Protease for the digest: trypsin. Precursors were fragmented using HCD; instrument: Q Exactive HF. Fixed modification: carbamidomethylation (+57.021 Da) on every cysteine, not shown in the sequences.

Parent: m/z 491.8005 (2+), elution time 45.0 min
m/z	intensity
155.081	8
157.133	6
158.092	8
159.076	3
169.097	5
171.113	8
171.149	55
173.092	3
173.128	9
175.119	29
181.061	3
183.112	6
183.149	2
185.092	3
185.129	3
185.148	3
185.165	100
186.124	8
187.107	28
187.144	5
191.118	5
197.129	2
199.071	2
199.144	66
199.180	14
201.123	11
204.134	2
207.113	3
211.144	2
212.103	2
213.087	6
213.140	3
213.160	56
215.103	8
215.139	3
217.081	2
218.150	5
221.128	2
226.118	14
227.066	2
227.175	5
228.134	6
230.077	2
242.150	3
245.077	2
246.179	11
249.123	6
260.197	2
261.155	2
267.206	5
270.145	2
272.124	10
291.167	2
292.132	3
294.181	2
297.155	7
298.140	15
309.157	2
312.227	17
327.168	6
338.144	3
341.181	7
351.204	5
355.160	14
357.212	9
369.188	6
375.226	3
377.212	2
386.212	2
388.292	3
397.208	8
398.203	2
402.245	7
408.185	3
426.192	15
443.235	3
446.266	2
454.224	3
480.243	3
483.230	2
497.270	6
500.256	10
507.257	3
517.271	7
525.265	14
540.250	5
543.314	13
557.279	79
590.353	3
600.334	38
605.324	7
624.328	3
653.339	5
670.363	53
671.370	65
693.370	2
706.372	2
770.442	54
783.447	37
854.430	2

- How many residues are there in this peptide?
  The peptide is 10 residues long.

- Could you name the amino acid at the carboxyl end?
  Lysine, symbol K.

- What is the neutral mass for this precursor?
  981.586 Da, i.e. (m/z − 1.00728) × 2.

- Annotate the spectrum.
  246.18 y2 +VK | 375.23 y3 +E | 446.27 y4 +A | 543.31 y5 +P | 600.33 y6 +G | 671.37 y7 +A | 770.44 y8 +V | 213.16 b2 +LV | 312.23 b3 +V | 357.21 y3-H2O | 377.21 y8-NH3^2+ | 185.17 a2 | 226.12 internal-AGP | 228.13 internal-VAG | 297.16 internal-AGPA | 298.14 internal-PAE | 355.16 internal-GPAE | 397.21 internal-PAEV

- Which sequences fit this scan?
  LVVAGPAEVK - near certain, 99%

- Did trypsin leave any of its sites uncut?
  No site was missed.

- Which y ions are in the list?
  y2, y3, y4, y5, y6, y7 and y8.

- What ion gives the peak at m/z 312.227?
  The signal at m/z 312.227 corresponds to b3, namely the first 3 residues (LVV), charge 1+.

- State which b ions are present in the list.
  b2 and b3.